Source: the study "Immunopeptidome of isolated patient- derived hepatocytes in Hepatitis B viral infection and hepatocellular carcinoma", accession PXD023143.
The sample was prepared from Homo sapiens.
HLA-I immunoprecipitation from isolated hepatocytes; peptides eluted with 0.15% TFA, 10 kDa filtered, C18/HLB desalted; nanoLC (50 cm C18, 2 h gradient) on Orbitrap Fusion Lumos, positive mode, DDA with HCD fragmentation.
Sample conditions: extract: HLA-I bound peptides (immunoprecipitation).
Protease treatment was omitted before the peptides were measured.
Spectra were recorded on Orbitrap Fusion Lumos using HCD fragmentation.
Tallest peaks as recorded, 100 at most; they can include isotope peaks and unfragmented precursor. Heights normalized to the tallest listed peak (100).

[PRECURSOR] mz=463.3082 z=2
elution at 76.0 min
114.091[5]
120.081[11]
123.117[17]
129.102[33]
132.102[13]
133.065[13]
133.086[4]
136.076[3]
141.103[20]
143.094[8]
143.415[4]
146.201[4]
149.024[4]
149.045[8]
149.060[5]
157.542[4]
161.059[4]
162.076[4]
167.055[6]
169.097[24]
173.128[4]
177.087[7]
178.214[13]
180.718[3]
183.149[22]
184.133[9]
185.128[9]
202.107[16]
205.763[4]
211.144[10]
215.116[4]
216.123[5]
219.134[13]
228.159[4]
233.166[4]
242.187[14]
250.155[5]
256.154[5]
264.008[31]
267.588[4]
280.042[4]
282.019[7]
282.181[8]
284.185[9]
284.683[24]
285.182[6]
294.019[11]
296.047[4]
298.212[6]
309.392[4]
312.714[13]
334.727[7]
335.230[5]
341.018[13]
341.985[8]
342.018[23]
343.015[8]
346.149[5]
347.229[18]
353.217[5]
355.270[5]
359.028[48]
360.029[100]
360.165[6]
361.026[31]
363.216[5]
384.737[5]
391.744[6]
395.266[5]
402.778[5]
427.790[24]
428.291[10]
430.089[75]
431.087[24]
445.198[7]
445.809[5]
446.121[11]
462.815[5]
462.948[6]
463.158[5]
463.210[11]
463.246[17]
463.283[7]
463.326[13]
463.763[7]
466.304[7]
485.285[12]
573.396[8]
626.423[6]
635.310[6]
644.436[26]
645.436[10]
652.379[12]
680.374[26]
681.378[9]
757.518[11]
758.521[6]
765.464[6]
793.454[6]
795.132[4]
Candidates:
1. APIALLKSL	0.99
Mods: none
Elemental formula: C44H80N10O11
Monoisotopic mass: 924.6008 Da
Error: +1.1 ppm
Bonds covered: 8 of 8
Precursor neutral mass: 924.602 Da
Interpreted peaks: 644.436 -> y_6, 427.790 -> y_8 2+, 169.097 -> b_2, 141.103 -> a_2, 347.229 -> y_3, 132.102 -> y_1, 219.134 -> y_2, 757.518 -> y_7, 645.436 -> y_6 isotope, 428.291 -> y_8 2+ isotope, 282.181 -> b_3, 573.396 -> y_5, 466.304 -> b_5, 758.521 -> y_7 isotope, 626.423 -> y_6-H2O, 114.091 -> y_1-H2O, 353.217 -> b_4